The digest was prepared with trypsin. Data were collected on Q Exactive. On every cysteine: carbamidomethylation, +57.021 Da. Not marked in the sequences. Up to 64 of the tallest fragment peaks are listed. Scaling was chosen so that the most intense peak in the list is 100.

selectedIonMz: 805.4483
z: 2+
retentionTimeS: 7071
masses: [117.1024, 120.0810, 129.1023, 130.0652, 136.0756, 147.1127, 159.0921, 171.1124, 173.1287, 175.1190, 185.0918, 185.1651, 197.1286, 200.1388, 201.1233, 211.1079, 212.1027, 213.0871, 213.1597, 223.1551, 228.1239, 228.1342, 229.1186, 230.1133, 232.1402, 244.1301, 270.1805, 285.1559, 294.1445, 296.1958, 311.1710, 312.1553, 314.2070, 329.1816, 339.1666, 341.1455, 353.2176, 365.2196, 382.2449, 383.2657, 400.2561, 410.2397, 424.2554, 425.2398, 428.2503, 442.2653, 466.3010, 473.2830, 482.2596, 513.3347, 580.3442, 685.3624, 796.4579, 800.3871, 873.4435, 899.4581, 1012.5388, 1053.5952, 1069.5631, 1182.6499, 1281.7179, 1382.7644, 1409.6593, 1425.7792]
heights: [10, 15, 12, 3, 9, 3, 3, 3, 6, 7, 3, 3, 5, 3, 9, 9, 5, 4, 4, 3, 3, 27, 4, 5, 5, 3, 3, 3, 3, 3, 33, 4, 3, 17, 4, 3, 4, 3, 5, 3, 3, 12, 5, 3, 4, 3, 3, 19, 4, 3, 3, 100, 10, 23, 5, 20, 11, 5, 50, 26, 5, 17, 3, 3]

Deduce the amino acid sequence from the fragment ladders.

For the precursor at m/z 805.4483 in charge state 2+, the neutral mass is 1608.882 Da.

y-ion series, C-terminus onward, starting at 19.018 (water plus a proton):
y1 175.1190: +156.1012 = R
y2 232.1402: +57.0212 = G
y4 473.2830: +241.1428 = a gap that could be L/I + Q
y6 685.3624: +212.0794 = a gap that could be D + P
y7 800.3871: +115.0247 = D
y8 899.4581: +99.0710 = V
y9 1012.5388: +113.0807 = L/I
y10 1069.5631: +57.0243 = G
y11 1182.6499: +113.0868 = L/I
y12 1281.7179: +99.0680 = V
y13 1382.7644: +101.0465 = T
Spacing between the final y ion and MH+: 227.12 = a gap that could be A + R, or L/I + N, or Q + V

b series (read from the N-terminus; start 1.007, a proton):
b2 228.1342: +227.1269 = a gap that could be A + R, or L/I + N, or Q + V
b3 329.1816: +101.0474 = T
b4 428.2503: +99.0687 = V

Putting the steps together: [gap 227.1269]TVLGLVD[gap 212.0794][gap 241.1428]GR. This is not a full sequence. Any L could be I.

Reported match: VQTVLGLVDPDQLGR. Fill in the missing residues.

Gap 227.1269 -> VQ (227.127)
Gap 212.0794 -> PD (212.080)
Gap 241.1428 -> QL (241.143)
Its calculated mass is 1608.884 Da, and the precursor gives 1608.882.

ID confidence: 99%
Explained peaks: {"int. LG": 171.1124, "int. TV-CO": 173.1287, "y1": 175.1190, "int. DP-CO": 185.0918, "int. VL-CO": 185.1651, "a2": 200.1388, "int. TV": 201.1233, "b2-NH3": 211.1079, "int. QT-H2O": 212.1027, "int. DP": 213.0871, "int. VL": 213.1597, "b2": 228.1342, "int. QT": 230.1133, "y2": 232.1402, "int. VLG": 270.1805, "int. TVL-H2O": 296.1958, "b3-H2O": 311.1710, "b3-NH3": 312.1553, "int. TVL": 314.2070, "b3": 329.1816, "int. PDQ": 341.1455, "int. VLGL": 383.2657, "a4": 400.2561, "b4-H2O": 410.2397, "int. LVDP": 425.2398, "b4": 428.2503, "int. QTVL": 442.2653, "y4": 473.2830, "b6-H2O": 580.3442, "y6": 685.3624, "y7": 800.3871, "y8": 899.4581, "y9": 1012.5388, "y10": 1069.5631, "y11": 1182.6499, "y12": 1281.7179, "y13": 1382.7644}